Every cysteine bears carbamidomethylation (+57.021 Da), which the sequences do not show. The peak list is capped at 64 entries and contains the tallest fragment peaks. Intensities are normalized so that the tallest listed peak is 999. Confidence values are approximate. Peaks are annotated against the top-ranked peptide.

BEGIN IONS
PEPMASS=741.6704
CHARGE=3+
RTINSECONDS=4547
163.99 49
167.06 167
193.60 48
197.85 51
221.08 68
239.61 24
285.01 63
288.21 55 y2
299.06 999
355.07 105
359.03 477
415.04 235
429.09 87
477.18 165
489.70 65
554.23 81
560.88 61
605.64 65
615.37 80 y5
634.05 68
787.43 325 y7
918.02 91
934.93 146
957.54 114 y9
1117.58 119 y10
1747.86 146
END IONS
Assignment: MHVHDENNECGIGDVVEIR, probability 90%
Calculated monoisotopic mass: 2221.9845 Da
Precursor error: +2.2 ppm
Intensity explained: 18%
Cleavages seen: 5 of 18
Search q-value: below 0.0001
Residues whose order the peaks leave open: M1-E9, G11-I12, G13-D14, V15-E17, I18-R19

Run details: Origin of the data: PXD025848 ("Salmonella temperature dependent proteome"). In terms of species, the sample is from Salmonella enterica subsp. enterica serovar Typhimurium str. 14028S. The study examines how Salmonella Typhimurium adapts its proteome to growth outside the host, combining nutrient-rich (LB) or minimal (PCN) medium with growth temperatures from 8 °C to 37 °C. Whole-cell lysates of wild-type cultures at late-log phase were analysed by label-free quantification, with three biological replicates per condition. Each lower temperature was compared with 37 °C in the same medium. Recorded for this sample: strain: 14028s (NCTC 12023); genotype: wild type; material: whole cell lysate; treatment: growth temperature 20 °C; medium: LB medium. Peptides were produced with trypsin as the protease. Source instrument: Q Exactive.